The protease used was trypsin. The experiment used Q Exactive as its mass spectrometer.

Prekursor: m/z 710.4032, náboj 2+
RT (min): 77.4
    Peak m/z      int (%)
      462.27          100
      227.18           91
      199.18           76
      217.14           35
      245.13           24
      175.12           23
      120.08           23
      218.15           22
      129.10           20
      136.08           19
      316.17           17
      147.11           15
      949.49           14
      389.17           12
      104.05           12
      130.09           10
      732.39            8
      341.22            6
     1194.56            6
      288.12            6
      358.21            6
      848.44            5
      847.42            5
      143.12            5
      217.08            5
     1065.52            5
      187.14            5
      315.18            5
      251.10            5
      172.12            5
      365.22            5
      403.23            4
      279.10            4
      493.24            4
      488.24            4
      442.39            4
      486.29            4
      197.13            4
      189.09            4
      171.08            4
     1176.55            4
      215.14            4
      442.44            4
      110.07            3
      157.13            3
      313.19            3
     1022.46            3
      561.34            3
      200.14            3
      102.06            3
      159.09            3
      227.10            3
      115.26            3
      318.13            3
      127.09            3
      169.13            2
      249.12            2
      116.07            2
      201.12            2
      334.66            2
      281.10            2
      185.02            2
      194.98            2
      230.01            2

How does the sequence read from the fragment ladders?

Precursor: m/z 710.4032; charge: 2+; neutral mass: 1418.792 Da.

y-ion ladder, read starting at the C-terminus, from H2O plus a proton (19.018):
y1 147.11: +128.09 = K
y2 218.15: +71.04 = A
y3 365.22: +147.07 = F
y4 462.27: +97.05 = P
y5 561.34: +99.07 = V
y ion 848.44: +287.10 = residues not identified by this step
y ion 949.49: +101.05 = T
Remainder from the last y ion to MH+: 470.31 = residues not identified by this step

b ladder from the N-terminus, baseline proton = 1.007:
b2 227.18: +226.17 = a mass that would fit L/I + L/I
b3 358.21: +131.03 = M

Between the cleavages of b 358.21 and y 949.49, by the precursor mass: 113.11 = L/I

These singly charged ions give only part of the sequence: <gap 226.17>MLT<gap 287.10>VPFAK. L is written for L/I.

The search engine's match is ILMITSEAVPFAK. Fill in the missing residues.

226.17 Da is IL, whose residues add up to 226.168.
287.10 Da is SEA, whose residues add up to 287.112.
Whole peptide: calculated 1418.784 Da, measured 1418.792.

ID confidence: very high
Peak identities: 102.06 is imm(E); 104.05 is imm(M); 120.08 is imm(F); 129.10 is y1-H2O; 130.09 is y1-NH3; 147.11 is y1; 169.13 is internal-VP-CO; 171.08 is internal-TS-H2O; 187.14 is internal-IT-CO; 189.09 is internal-TS; 197.13 is internal-VP; 199.18 is a2; 200.14 is y2-H2O; 201.12 is y2-NH3; 215.14 is internal-IT; 217.08 is internal-SE; 217.14 is internal-LM-CO; 218.15 is y2; 227.18 is b2; 245.13 is internal-LM; 288.12 is internal-SEA; 316.17 is internal-PFA; 318.13 is internal-TSE; 358.21 is b3; 365.22 is y3; 389.17 is internal-TSEA; 462.27 is y4; 561.34 is y5; 848.44 is y8; 949.49 is y9